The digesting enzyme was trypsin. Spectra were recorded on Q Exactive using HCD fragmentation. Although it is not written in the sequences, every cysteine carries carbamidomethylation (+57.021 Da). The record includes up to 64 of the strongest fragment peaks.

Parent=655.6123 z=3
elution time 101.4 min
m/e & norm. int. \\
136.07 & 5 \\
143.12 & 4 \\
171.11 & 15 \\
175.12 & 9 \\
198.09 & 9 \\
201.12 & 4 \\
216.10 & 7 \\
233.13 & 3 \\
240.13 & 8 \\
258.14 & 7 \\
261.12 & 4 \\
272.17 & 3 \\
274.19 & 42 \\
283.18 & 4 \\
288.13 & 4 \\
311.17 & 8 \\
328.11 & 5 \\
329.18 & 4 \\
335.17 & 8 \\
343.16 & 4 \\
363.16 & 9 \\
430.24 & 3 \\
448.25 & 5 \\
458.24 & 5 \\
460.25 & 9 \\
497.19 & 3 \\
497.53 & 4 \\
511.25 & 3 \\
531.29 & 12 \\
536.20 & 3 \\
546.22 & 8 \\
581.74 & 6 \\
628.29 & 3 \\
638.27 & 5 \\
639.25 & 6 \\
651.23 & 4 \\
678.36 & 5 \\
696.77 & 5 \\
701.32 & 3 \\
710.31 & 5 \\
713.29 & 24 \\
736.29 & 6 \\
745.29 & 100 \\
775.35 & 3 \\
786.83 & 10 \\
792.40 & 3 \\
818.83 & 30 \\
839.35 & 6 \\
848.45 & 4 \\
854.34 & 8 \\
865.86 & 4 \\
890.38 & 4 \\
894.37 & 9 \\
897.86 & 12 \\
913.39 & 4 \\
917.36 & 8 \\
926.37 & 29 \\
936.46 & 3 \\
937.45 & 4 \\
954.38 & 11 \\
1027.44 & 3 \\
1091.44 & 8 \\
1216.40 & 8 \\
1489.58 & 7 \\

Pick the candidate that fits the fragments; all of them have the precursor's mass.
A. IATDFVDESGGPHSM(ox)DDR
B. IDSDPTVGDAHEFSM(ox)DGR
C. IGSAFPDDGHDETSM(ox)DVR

Selected: C, IGSAFPDDGHDETSM(ox)DVR. A count of matched b and y ions gives 3 for A, 2 for B and 14 for C.

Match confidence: very high, 98%
Peak assignments: {"745.29": "y13++", "274.19": "y2", "818.83": "y14++", "926.37": "y17++", "713.29": "y13-CH4SO++", "171.11": "b2", "897.86": "y16++", "786.83": "y14-CH4SO++", "894.37": "y17-CH4SO++", "198.09": "internal-GSA-H2O", "175.12": "y1", "363.16": "internal-GSAF", "854.34": "y15++", "240.13": "b3-H2O", "311.17": "b4-H2O", "917.36": "y17-H2O++", "1489.58": "y13", "258.14": "b3", "216.10": "internal-GSA", "639.25": "y11++", "581.74": "y10++", "736.29": "y13-H2O++", "328.11": "internal-PDD", "696.77": "y12++", "458.24": "b5-H2O", "865.86": "y16-CH4SO++", "143.12": "a2", "329.18": "b4"}